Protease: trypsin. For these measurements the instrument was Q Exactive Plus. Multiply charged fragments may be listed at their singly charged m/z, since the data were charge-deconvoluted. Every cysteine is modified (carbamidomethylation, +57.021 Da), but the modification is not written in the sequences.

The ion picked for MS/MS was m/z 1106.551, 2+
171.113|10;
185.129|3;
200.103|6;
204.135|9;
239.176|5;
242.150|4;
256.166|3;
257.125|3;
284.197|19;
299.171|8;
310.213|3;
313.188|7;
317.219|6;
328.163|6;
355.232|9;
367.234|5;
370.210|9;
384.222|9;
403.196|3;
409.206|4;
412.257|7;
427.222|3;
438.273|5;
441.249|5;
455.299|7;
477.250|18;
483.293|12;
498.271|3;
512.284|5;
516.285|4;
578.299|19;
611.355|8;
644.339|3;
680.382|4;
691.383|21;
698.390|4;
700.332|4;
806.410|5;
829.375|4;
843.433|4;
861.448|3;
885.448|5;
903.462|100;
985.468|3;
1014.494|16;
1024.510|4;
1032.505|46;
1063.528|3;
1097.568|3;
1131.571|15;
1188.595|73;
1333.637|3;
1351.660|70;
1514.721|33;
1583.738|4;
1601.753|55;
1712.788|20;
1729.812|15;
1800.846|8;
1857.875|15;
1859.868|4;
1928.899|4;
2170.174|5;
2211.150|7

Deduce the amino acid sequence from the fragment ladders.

A neutral mass of 2211.087 Da follows from the precursor at m/z 1106.551 with charge 2+.

y series, reading in from the C-terminus, initial value water plus a proton (19.018):
y2 204.135: +185.117 = a gap that could be G + K
y3 317.219: +113.084 = L/I
y4 477.250: +160.031 = C(+57.02)
y5 578.299: +101.049 = T
y6 691.383: +113.084 = L/I
y7 806.410: +115.027 = D
y8 903.462: +97.052 = P
y9 1032.505: +129.043 = E
y10 1131.571: +99.066 = V
y11 1188.595: +57.024 = G
y12 1351.660: +163.065 = Y
y13 1514.721: +163.061 = Y
y14 1601.753: +87.032 = S
y15 1729.812: +128.059 = Q
y16 1800.846: +71.034 = A
y17 1857.875: +57.029 = G
y18 1928.899: +71.024 = A
Remainder from the last y ion to MH+: 283.20 = an unread stretch

In the b series, reading runs from the N-terminus and begins at a proton (1.007):
b2 171.113: +170.106 = a gap that could be A + V, or G + L/I
b3 284.197: +113.084 = L/I
b4 355.232: +71.035 = A
b5 412.257: +57.025 = G
b6 483.293: +71.036 = A
b7 611.355: +128.062 = Q
b8 698.390: +87.035 = S
b9 861.448: +163.058 = Y
b10 1024.510: +163.062 = Y

What the steps support is <gap 170.106>LAGAQSYYGVEPDLTCL<gap 185.117>; they leave the rest open. Leu and Ile weigh the same, so both are written L.

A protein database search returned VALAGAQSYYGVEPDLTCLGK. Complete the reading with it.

170.106 Da is VA, whose residues add up to 170.106.
185.117 Da is GK, whose residues add up to 185.116.
Calculated mass 2211.088 Da; observed 2211.087 Da.

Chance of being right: 99%
Identified fragments:
171.113,b2
185.129,internal AL
200.103,internal AQ
204.135,y2
242.150,internal LAG
256.166,internal ALA
257.125,internal GAQ
284.197,b3
313.188,internal ALAG
317.219,y3
328.163,internal AGAQ
355.232,b4
412.257,b5
427.222,internal PDLT
455.299,a6
477.250,y4
483.293,b6
578.299,y5
611.355,b7
691.383,y6
698.390,b8
700.332,internal PDLTCL
806.410,y7
843.433,b9-H2O
861.448,b9
885.448,y8-H2O
903.462,y8
1014.494,y9-H2O
1024.510,b10
1032.505,y9
1063.528,b11-H2O
1131.571,y10
1188.595,y11
1333.637,y12-H2O
1351.660,y12
1514.721,y13
1583.738,y14-H2O
1601.753,y14
1712.788,y15-NH3
1729.812,y15
1800.846,y16
1857.875,y17
1928.899,y18